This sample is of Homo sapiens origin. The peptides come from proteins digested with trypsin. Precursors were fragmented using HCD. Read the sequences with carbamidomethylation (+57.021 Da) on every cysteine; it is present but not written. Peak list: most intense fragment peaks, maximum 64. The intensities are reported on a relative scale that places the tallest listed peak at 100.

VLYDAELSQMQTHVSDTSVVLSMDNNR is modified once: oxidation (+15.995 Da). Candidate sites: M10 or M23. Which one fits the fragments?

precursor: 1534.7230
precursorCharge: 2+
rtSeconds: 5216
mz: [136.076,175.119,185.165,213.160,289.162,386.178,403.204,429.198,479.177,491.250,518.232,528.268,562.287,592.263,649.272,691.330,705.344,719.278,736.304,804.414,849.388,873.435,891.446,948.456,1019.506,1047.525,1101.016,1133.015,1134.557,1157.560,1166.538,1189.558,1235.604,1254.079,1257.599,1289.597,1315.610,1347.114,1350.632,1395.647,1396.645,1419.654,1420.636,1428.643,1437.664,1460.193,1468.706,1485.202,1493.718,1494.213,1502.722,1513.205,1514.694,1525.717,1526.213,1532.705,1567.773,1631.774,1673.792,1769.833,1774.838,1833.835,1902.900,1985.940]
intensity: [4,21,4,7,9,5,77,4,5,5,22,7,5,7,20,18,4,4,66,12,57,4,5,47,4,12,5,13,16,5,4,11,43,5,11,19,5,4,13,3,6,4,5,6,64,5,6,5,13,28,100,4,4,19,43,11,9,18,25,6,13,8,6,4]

Site = M10; peptide = VLYDAELSQM(ox)QTHVSDTSVVLSMDNNR. With the modification on M10 there is a fit to y6+ at 736.304, y7+ at 849.388 and y13+ at 1437.664; with it on M23 there is not.

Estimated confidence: secure
What each peak is: imm. Y = 136.076; y1+ = 175.119; a2+ = 185.165; b2+ = 213.160; y2+ = 289.162; y3-NH3+ = 386.178; y3+ = 403.204; internal DAEL = 429.198; internal YDAE = 479.177; b4+ = 491.250; y4+ = 518.232; b5+ = 562.287; y5+ = 649.272; b6+ = 691.330; y6-NH3+ = 719.278; y6+ = 736.304; b7+ = 804.414; y7+ = 849.388; b8-H2O+ = 873.435; b8+ = 891.446; y8+ = 948.456; b9+ = 1019.506; y9+ = 1047.525; y20-CH4SO++ = 1101.016; y20++ = 1133.015; y10+ = 1134.557; y21-CH4SO++ = 1157.560; b10+ = 1166.538; y21++ = 1189.558; y11+ = 1235.604; y22++ = 1254.079; y23-CH4SO++ = 1257.599; y23++ = 1289.597; y24++ = 1347.114; y12+ = 1350.632; b12+ = 1395.647; y25-CH4SO++ = 1396.645; y13-H2O+ = 1419.654; y13-NH3+ = 1420.636; y25++ = 1428.643; y13+ = 1437.664; b13-CH4SO+ = 1468.706; prec-CH4SO++ = 1502.722; b13-H2O+ = 1514.694; prec-H2O++ = 1525.717; prec-NH3++ = 1526.213; b13+ = 1532.705; b14-CH4SO+ = 1567.773; b14+ = 1631.774; y15+ = 1673.792; b16-CH4SO+ = 1769.833; y16+ = 1774.838; b16+ = 1833.835; y17+ = 1902.900; y18-CH4SO+ = 1985.940